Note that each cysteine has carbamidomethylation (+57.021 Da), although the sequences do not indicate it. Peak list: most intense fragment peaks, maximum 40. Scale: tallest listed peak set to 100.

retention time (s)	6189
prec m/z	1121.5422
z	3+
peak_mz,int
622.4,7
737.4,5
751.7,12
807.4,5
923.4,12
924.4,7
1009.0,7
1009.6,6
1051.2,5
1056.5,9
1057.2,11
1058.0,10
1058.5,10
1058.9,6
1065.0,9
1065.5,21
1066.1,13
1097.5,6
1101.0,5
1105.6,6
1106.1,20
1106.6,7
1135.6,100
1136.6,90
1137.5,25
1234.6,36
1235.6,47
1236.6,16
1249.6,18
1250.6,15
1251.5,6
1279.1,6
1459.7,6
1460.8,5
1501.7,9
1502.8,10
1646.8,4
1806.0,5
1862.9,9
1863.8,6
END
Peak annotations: 622.4 (y5+), 737.4 (y6+), 751.7 (y13++), 807.4 (b7+), 923.4 (y7+), 924.4 (y7+ 13C), 1065.5 (b20++), 1105.6 (b21-H2O++), 1135.6 (y9+), 1136.6 (y9+ 13C), 1234.6 (y10+), 1249.6 (b11+), 1250.6 (b11+ 13C), 1459.7 (b13+), 1460.8 (b13+ 13C), 1501.7 (y13+)
Best candidate: LQHISLDGQEQPIEESGPGIVPDWDYVNAR 90%
PTMs: none
Intensity explained: 58%
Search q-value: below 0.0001
Protein: cGMP-dependent protein kinase (AB1Y20_004372, A0AB34IWC7)
Measured neutral mass: 3361.605 Da

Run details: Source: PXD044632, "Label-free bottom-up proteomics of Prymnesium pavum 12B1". Sample source (organism): Prymnesium parvum. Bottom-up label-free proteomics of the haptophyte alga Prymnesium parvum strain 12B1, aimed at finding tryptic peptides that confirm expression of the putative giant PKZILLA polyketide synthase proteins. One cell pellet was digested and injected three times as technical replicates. Recorded for this sample: strain: 12B1; material: lyophilized cell pellet; extract: tryptic peptides (urea/SDS lysate). Proteolysis was carried out with trypsin. The mass spectrometer used was Orbitrap Fusion, with CID as the fragmentation method. Low-resolution MS/MS; allow 0.5 m/z on fragment masses.